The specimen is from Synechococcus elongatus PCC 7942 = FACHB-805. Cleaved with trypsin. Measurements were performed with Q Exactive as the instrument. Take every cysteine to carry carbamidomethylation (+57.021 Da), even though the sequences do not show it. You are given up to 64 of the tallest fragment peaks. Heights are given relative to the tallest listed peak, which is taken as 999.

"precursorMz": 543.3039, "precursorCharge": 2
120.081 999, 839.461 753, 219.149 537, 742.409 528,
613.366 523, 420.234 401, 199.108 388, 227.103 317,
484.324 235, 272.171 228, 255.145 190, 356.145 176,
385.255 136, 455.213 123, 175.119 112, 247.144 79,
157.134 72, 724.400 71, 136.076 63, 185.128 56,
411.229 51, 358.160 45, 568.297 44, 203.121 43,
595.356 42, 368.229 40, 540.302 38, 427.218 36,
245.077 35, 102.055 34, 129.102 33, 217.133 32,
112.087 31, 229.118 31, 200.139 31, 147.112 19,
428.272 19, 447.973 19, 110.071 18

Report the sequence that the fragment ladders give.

With m/z 543.3039 and charge 2+, the precursor has a neutral mass of 1084.593 Da.

Starting from water plus a proton (19.018), the y series reads from the C-terminus:
y1 175.119: +156.101 = R
y2 272.171: +97.052 = P
y3 385.255: +113.084 = L/I
y4 484.324: +99.069 = V
y5 613.366: +129.042 = E
y6 742.409: +129.043 = E
y7 839.461: +97.052 = P
MH+ exceeds the last y ion by 246.14, corresponding to tentatively F + V, order unknown

Partial sequence: <gap 246.14>PEEVLPR. L is written for L/I.

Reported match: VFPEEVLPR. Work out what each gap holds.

The gap of 246.14 is VF, calculated 246.137.
Its calculated mass is 1084.592 Da, and the precursor gives 1084.593.

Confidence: almost certain, 99%
Assigned peaks:
175.119 → y1 +R
272.171 → y2 +P
385.255 → y3 +L
484.324 → y4 +V
613.366 → y5 +E
742.409 → y6 +E
839.461 → y7 +P
420.234 → y7(2+)
247.144 → b2 +VF
255.145 → y2-NH3
368.229 → y3-NH3
595.356 → y5-H2O
724.400 → y6-H2O
411.229 → y7-H2O(2+)
219.149 → a2
199.108 → int. PE-CO
227.103 → int. PE
229.118 → int. EV
356.145 → int. PEE
358.160 → int. EEV
455.213 → int. PEEV
568.297 → int. PEEVL
102.055 → imm. E
112.087 → imm. R-NH3
120.081 → imm. F